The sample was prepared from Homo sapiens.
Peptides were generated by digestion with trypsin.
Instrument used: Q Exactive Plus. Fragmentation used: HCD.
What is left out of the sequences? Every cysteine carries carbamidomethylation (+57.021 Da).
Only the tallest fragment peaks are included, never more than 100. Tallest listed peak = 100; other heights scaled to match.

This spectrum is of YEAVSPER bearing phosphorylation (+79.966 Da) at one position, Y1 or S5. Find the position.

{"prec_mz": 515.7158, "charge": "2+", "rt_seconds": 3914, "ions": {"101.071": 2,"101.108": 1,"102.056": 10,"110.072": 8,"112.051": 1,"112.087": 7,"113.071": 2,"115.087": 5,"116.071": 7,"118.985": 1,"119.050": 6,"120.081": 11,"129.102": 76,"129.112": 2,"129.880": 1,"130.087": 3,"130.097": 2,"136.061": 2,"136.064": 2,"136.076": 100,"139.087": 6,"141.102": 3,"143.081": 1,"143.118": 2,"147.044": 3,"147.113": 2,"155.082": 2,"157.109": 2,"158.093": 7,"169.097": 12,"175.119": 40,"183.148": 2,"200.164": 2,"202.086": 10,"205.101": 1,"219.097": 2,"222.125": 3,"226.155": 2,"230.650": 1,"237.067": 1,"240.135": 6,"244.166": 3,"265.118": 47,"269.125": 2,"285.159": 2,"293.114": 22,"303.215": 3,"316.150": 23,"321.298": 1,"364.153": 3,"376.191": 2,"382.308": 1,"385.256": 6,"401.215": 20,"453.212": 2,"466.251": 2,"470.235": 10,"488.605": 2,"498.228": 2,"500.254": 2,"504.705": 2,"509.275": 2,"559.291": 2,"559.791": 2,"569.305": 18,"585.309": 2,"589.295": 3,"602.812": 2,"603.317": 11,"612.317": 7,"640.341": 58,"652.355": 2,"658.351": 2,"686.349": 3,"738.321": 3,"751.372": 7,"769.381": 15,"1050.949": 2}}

Ion(s) b2 at 293.114, b3 at 364.153 and y6 at 738.321: match for S5, no match for Y1. Localized to S5: YEAVS[Phospho]PER.

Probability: 99%
Annotation:
175.119 y1
401.215 y3
738.321 y6
293.114 b2
364.153 b3
157.109 y1-H2O
158.093 y1-NH3
470.235 y4-H3PO4
569.305 y5-H3PO4
285.159 y5-H3PO4(2+)
640.341 y6-H3PO4
769.381 y7-H3PO4
265.118 a2
102.056 imm. E
112.087 imm. R-NH3
129.112 imm. R
136.076 imm. Y